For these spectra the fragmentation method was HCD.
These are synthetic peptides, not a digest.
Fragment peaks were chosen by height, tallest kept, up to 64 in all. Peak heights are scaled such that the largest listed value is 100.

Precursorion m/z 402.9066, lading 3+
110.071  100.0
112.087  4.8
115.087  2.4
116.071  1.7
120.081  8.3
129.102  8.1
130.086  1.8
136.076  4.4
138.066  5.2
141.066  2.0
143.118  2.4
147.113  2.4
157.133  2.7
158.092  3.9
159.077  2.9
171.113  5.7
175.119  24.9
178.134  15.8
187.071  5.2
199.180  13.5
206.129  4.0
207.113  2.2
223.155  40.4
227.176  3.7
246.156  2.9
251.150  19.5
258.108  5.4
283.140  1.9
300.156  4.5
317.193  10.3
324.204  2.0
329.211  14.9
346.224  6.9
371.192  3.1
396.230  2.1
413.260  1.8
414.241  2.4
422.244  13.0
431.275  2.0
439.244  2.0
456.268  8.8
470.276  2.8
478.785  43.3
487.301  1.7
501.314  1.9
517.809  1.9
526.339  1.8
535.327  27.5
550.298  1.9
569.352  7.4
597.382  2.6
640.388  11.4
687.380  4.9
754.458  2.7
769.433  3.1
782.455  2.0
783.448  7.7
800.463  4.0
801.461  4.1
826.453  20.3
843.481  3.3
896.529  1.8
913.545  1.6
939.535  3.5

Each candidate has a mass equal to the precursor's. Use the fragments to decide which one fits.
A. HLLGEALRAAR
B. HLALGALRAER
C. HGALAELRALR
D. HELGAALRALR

A, namely HLLGEALRAAR. Matched b and y fragment ions: 10 for A, 4 for B, 2 for C and 2 for D.

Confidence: firm, 99%
Assigned peaks:
110.071: imm(H)
112.087: imm(R-NH3)
143.118: int(LG-CO)
158.092: y1-NH3
159.077: int(GE-CO)
171.113: int(LG)
175.119: y1
187.071: int(GE)
199.180: int(LL-CO)
223.155: a2
227.176: int(LL)
246.156: y2
251.150: b2
258.108: int(GEA)
300.156: int(LGE)
317.193: y3
329.211: y6++
346.224: b3-H2O
371.192: int(LGEA)
422.244: y8++
456.268: y4-NH3
470.276: y9-NH3++
478.785: y9++
535.327: y10++
550.298: b5
569.352: y5-NH3
640.388: y6-NH3
769.433: y7-NH3
826.453: y8-NH3
843.481: y8
939.535: y9-NH3